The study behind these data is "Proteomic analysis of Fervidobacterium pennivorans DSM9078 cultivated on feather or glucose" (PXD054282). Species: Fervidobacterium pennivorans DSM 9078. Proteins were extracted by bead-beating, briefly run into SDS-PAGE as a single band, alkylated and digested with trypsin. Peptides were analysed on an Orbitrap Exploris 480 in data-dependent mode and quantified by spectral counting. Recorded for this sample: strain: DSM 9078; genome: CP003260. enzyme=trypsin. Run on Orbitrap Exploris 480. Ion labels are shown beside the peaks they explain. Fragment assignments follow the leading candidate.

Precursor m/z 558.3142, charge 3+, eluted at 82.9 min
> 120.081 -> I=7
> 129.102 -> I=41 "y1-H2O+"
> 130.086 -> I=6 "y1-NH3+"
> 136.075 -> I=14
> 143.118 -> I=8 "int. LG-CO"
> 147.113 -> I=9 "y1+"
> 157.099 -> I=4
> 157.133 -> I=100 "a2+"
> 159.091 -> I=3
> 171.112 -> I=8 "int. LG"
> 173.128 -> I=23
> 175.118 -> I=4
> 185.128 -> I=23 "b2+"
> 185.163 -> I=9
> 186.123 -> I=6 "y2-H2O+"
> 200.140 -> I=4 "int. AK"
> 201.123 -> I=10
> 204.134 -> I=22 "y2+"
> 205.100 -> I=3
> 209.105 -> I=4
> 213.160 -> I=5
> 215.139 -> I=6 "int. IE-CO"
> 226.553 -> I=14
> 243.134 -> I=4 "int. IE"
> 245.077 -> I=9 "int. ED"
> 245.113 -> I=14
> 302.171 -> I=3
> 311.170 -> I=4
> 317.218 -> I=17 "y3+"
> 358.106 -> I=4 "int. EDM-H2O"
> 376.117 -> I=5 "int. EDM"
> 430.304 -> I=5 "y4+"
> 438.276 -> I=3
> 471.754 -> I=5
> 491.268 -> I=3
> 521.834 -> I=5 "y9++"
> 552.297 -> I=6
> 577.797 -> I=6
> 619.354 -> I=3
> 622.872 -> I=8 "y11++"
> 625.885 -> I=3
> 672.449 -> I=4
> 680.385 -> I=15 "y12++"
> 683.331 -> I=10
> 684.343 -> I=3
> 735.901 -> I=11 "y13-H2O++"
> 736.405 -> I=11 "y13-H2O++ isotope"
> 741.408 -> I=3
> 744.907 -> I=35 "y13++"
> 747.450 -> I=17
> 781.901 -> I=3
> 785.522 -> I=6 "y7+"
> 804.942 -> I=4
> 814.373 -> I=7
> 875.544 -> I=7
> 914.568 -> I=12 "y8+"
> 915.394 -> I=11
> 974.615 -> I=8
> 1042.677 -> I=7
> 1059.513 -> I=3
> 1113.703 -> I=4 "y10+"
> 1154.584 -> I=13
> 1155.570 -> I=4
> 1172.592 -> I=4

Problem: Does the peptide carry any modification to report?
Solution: Negative.

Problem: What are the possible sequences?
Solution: AIEDMAKELNKILGK - 0.99